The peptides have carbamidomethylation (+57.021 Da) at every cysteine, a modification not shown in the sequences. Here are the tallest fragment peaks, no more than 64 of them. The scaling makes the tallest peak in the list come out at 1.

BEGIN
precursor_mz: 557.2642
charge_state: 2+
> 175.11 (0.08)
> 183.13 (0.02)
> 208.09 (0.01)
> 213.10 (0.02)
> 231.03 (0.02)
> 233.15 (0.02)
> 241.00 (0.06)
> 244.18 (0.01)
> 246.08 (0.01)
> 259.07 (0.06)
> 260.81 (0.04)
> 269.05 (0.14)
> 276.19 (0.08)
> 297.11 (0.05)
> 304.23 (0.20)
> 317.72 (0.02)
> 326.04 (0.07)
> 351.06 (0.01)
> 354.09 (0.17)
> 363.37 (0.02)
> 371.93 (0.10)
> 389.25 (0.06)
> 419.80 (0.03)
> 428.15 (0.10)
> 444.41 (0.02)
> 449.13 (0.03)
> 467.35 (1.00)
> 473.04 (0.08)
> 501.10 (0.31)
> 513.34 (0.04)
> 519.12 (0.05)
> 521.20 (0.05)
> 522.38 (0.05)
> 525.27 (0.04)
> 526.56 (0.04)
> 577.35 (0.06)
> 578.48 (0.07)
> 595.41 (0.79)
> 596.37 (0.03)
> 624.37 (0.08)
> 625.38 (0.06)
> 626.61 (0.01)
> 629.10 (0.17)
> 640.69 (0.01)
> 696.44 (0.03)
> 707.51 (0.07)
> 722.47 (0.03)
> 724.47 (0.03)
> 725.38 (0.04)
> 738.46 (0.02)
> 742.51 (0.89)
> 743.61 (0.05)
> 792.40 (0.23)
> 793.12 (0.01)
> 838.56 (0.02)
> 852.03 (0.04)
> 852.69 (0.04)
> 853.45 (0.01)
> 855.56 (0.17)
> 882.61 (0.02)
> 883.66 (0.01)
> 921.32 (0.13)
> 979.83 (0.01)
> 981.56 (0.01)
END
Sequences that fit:
  EEIFQYER, probability 99%
Precursor mass error: +0.0 ppm | Share of listed intensity explained: 67% | Bond coverage: 6 of 7 | Source protein: Uncharacterized protein YwqB (ywqB, P96714) | Location: 264-271 | Taxon: Bacillus subtilis
Fragment ions: 175.11 [y1], 259.07 [b2], 304.23 [y2], 354.09 [b3-H2O], 371.93 [y5 2+], 428.15 [y6 2+], 467.35 [y3], 577.35 [y4-H2O], 578.48 [y4-NH3], 595.41 [y4], 596.37 [y4 13C], 724.47 [y5-H2O], 725.38 [y5-NH3], 742.51 [y5], 743.61 [y5 13C], 792.40 [b6-H2O], 855.56 [y6], 921.32 [b7-H2O]

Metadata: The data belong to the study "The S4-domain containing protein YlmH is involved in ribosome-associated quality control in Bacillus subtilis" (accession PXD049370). The sample comes from Bacillus subtilis subsp. subtilis str. 168. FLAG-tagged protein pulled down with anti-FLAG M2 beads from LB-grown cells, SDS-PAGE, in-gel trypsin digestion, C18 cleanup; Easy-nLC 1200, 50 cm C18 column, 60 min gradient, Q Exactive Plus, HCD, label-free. The sample: strain: 168; material: cells; medium: LB; extract: anti-FLAG affinity pull-down, in-gel tryptic digest. Proteins were proteolysed with trypsin. The peptides were measured on Q Exactive Plus. Fragments were measured at unit resolution, so match them within 0.5 m/z.